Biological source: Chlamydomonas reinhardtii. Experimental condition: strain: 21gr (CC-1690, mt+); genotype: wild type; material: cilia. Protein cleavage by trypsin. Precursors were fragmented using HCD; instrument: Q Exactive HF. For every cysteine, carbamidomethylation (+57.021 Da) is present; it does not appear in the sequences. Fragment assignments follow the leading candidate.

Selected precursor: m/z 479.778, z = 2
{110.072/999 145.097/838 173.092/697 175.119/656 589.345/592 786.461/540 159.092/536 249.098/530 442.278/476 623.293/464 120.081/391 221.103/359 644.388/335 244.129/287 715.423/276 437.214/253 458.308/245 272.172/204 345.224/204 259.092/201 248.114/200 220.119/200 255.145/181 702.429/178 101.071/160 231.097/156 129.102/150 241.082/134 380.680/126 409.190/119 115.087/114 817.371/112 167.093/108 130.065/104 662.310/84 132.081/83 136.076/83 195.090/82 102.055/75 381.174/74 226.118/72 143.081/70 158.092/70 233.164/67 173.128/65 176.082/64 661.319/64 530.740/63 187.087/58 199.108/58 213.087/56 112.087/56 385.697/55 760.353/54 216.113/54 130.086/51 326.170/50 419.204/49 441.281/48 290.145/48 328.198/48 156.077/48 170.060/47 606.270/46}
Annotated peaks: [(145.097, "a2"), (173.092, "b2"), (175.119, "y1"), (786.461, "y7"), (159.092, "imm. W"), (644.388, "y5"), (244.129, "b3"), (715.423, "y6"), (458.308, "y4"), (345.224, "y3"), (226.118, "b3-H2O"), (158.092, "y1-NH3"), (112.087, "imm. R-NH3"), (441.281, "y4-NH3"), (328.198, "y3-NH3")]
Proposed sequence: TAAAWLGLR
Confidence in the match: 99%
Modified residues: none
Molecular formula: C44H71N13O11
Calculated mass: 957.5396 Da
Organism: Chlamydomonas reinhardtii
Observed mass: 957.541 Da
Stretches of unproven order: T1-A2, G7-L8
Likely interfering peptide: QHLGWGHWFDR [z=3] - y2 290.145, y3 437.214, y4 623.293, y5 760.353, y6 817.371